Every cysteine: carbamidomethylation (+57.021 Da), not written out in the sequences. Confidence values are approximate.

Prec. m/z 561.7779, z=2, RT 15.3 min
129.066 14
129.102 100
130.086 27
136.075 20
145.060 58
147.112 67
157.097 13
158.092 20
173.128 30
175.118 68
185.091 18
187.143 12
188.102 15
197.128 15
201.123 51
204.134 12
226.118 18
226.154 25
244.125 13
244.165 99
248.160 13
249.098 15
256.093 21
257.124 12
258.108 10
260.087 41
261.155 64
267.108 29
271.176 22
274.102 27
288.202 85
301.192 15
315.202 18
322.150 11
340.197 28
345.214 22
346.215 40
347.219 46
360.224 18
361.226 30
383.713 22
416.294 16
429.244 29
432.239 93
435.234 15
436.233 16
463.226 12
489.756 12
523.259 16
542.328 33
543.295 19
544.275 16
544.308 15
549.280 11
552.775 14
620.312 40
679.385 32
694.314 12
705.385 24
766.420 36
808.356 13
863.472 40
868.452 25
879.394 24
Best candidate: SGDPSHLNAPK, 0.99
PTMs: none
Molecular formula: C47H75N15O17
Monoisotopic mass: 1121.5465 Da
Precursor mass error: -4.7 ppm
Share of listed intensity explained: 50%
Bonds covered: 9 of 10
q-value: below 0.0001
Protein: Histone-lysine N-methyltransferase EHMT1 (Ehmt1, Q5DW34)
Taxon: Mus musculus
Stretches of unproven order: S1-G2
Identified fragments: 129.10 y1-H2O, 130.09 y1-NH3, 145.06 b2, 147.11 y1, 226.15 y2-H2O, 244.17 y2, 260.09 b3, 315.20 y3, 322.15 internal PSH, 340.20 y6^2+, 383.71 y7^2+, 429.24 y4, 432.24 y8^2+, 435.23 internal PSHL, 436.23 internal HLNA, 489.76 y9^2+, 542.33 y5, 549.28 internal PSHLN, 552.78 p-H2O^2+, 620.31 internal PSHLNA, 679.39 y6, 694.31 b7, 766.42 y7, 808.36 b8, 863.47 y8, 879.39 b9

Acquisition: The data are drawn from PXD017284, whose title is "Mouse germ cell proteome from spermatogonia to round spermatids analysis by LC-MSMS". The sample is from Mus musculus. Sample details: material: male germ cells; fraction: fraction 1. Proteolysis was carried out with trypsin. Tandem mass spectra were obtained on Q Exactive HF by means of HCD fragmentation.